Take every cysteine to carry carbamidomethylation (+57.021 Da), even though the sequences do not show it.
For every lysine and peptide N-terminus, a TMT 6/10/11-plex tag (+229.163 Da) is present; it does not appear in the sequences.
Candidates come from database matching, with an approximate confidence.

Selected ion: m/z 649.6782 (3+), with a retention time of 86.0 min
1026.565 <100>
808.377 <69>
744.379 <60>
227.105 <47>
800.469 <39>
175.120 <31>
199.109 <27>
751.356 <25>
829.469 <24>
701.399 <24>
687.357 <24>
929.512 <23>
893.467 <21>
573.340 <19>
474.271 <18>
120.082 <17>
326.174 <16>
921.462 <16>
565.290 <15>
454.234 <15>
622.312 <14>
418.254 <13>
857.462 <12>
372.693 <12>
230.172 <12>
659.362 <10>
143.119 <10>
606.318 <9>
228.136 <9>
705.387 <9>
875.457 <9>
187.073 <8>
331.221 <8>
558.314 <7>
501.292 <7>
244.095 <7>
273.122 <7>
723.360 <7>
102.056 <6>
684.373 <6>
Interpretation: TSM[+15.9949]GEGIPEVQVAIDR (confidence 99%)
PTMs: oxidation on M3
Elemental formula: C79[13C]4H140N21[15N]O29S
Calculated monoisotopic mass: 1945.9982 Da
Mass error: +7.5 ppm
Matched intensity: 88%
Bonds covered: 13 of 15
Measured neutral mass: 1946.013 Da
Order not shown by the fragments: A13-D15
Assignments: 175.12 [y(1)] | 474.27 [y(4)] | 573.34 [y(5)] | 701.40 [y(6)] | 800.47 [y(7)] | 929.51 [y(8)] | 1026.57 [y(9)] | 331.22 [b(1)] | 418.25 [b(2)] | 565.29 [b(3)] | 622.31 [b(4)] | 751.36 [b(5)] | 808.38 [b(6)] | 921.46 [b(7)] | 273.12 [y(2)-NH3] | 684.37 [y(6)-NH3] | 501.29 [b(3)-CH4SO] | 558.31 [b(4)-CH4SO] | 687.36 [b(5)-CH4SO] | 744.38 [b(6)-CH4SO] | 857.46 [b(7)-CH4SO] | 723.36 [a(5)] | 893.47 [a(7)] | 187.07 [internal GE] | 199.11 [internal PE-CO] | 227.11 [internal PE] | 228.14 [internal VQ] | 244.10 [internal GEG] | 326.17 [internal PEV] | 454.23 [internal PEVQ] | 102.06 [Imm-E] | 230.17 [whole tag]

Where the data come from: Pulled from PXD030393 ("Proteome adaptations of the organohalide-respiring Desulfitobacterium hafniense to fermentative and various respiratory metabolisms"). The sample analysed here came from Desulfitobacterium hafniense DCB-2. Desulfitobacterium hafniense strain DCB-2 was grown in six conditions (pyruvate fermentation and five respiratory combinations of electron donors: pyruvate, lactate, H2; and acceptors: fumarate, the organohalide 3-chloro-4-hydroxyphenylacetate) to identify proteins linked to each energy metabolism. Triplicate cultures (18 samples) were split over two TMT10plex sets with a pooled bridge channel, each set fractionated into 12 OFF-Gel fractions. Experimental condition: strain: DCB-2; material: cells; extract: OFF-Gel peptide fraction; fraction: 01. Cleaved with trypsin. Peptides were fragmented with HCD and the spectra were recorded on Orbitrap Fusion Lumos.